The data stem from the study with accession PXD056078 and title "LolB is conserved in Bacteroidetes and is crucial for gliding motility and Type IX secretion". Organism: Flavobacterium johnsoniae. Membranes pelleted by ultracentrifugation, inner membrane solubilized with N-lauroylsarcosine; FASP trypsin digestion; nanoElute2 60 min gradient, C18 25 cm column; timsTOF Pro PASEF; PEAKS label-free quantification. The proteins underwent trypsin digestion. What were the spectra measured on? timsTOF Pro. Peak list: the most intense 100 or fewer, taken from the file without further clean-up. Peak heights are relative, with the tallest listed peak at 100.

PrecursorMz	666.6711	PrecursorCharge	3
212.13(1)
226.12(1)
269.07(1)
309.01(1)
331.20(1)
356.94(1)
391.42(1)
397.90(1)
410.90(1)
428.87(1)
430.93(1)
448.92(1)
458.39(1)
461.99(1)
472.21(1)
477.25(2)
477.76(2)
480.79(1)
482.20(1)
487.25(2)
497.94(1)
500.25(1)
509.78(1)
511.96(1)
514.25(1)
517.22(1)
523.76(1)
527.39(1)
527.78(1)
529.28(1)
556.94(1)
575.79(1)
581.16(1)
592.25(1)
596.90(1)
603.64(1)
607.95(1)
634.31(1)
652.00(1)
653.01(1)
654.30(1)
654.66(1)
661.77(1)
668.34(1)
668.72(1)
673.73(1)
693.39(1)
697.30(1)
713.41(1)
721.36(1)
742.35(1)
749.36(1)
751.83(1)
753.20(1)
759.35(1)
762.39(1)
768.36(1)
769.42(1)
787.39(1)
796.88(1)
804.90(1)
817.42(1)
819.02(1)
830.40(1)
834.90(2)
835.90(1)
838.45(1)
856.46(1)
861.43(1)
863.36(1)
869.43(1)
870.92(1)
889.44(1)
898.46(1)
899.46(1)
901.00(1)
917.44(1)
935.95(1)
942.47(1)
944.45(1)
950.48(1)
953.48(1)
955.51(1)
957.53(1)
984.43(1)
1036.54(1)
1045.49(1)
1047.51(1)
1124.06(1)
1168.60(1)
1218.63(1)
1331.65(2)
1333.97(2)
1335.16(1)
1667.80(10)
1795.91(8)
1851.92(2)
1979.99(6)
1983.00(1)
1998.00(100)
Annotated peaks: 487.25 y4 | 769.42 y7 +GPK | 856.46 y8 +S | 477.25 y9^2+ +P | 527.78 y10^2+ +T | 1168.60 y11 +N | 721.36 y13^2+ +SW | 1667.80 y15 +PE | 1795.91 y16 +K | 898.46 y16^2+ | 331.20 b3 +TTK | 830.40 b7 | 944.45 b8 +N | 1045.49 b9 +T | 804.90 b15^2+ | 869.43 b16^2+ +E | 1851.92 b17 +N | 838.45 y8-H2O | 1036.54 y10-H2O | 575.79 y11-H2O^2+ | 889.44 y16-H2O^2+ | 514.25 b9-H2O^2+ | 917.44 b17-H2O^2+ | 1998.00 prec
Suggested sequence: TTKPESWNTPSGPKPENK (very likely, 90%)
Modified residues: none
Precursor mass error: +3.0 ppm
Cleavages seen: 12 of 17
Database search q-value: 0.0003
Source protein: TM2 domain-containing membrane protein YozV (SAMN05444388_10828, A0A1M5R6N3)
Observed mass: 1996.991 Da
Specificity: one end was not made by the enzyme